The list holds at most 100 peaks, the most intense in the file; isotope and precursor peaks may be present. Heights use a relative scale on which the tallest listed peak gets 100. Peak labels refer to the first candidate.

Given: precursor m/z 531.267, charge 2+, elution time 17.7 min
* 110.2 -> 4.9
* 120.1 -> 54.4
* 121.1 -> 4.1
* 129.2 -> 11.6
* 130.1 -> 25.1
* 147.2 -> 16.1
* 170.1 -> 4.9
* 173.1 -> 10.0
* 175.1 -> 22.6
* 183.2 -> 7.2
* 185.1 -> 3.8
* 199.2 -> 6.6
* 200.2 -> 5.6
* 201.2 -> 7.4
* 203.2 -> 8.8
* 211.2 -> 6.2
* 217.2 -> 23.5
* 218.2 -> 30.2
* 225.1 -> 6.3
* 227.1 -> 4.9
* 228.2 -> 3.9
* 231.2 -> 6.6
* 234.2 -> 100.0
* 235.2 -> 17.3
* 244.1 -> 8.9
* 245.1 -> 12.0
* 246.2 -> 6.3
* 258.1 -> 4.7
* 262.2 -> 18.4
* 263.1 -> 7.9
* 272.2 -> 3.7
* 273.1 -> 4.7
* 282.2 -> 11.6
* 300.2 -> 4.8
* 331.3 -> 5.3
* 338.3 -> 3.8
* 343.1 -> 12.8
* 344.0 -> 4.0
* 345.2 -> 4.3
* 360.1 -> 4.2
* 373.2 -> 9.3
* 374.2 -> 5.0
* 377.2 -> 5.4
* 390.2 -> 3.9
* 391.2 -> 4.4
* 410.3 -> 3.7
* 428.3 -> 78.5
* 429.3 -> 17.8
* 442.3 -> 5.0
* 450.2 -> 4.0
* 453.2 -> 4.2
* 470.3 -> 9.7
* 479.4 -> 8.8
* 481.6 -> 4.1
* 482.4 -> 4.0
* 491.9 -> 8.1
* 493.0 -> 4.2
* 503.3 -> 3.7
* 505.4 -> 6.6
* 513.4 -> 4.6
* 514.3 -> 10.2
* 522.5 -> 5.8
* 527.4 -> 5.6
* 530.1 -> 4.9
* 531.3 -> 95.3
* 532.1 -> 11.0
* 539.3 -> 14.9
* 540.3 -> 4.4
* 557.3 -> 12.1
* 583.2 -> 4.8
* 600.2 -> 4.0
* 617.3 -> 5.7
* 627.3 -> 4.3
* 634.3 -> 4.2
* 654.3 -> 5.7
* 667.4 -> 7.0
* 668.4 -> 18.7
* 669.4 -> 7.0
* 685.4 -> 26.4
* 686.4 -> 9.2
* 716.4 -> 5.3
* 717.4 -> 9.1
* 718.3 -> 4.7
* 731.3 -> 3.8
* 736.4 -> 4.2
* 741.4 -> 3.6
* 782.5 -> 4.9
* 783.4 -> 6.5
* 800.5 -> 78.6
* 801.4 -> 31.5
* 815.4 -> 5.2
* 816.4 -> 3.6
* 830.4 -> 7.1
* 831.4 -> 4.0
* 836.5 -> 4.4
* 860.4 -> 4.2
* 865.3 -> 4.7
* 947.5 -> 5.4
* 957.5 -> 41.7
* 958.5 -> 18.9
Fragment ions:
| m/z | ion |
|---|---|
| 120.1 | imm(F) |
| 129.2 | y(1)-H2O |
| 130.1 | y(1)-NH3 |
| 147.2 | y(1) |
| 201.2 | y(2)-NH3 |
| 218.2 | y(2) |
| 234.2 | a(2) |
| 244.1 | b(2)-H2O |
| 245.1 | b(2)-NH3 |
| 262.2 | b(2) |
| 331.3 | y(3) |
| 343.1 | y(6)(2+) |
| 360.1 | b(3)-NH3 |
| 377.2 | b(3) |
| 428.3 | y(4) |
| 429.3 | y(4) M+1 |
| 539.3 | y(5)-H2O |
| 557.3 | y(5) |
| 617.3 | b(5)-NH3 |
| 634.3 | b(5) |
| 667.4 | y(6)-H2O |
| 668.4 | y(6)-NH3 |
| 669.4 | y(6)-NH3 M+1 |
| 685.4 | y(6) |
| 686.4 | y(6) M+1 |
| 731.3 | b(6) |
| 782.5 | y(7)-H2O |
| 783.4 | y(7)-NH3 |
| 800.5 | y(7) |
| 801.4 | y(7) M+1 |
| 947.5 | y(8) |
ID: NFDQEPLAK
Probability correct: 99%
Also possible: nothing close
Theoretical neutral mass: 1060.5189 Da | Share of listed intensity explained: 53% | Bond coverage: 8 of 8 | Source protein: Netrin receptor UNC5B (Unc5b, Q8K1S3) | Location: 154-162 | Organism: Mus musculus | Stretches of unproven order: none

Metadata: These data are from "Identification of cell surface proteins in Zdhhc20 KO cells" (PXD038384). The sample analysed here came from Mus musculus. The enzyme used for digestion was trypsin. Fragment spectra were generated by HCD and measured on Orbitrap Fusion Lumos. Low-resolution MS/MS; allow 0.5 m/z on fragment masses.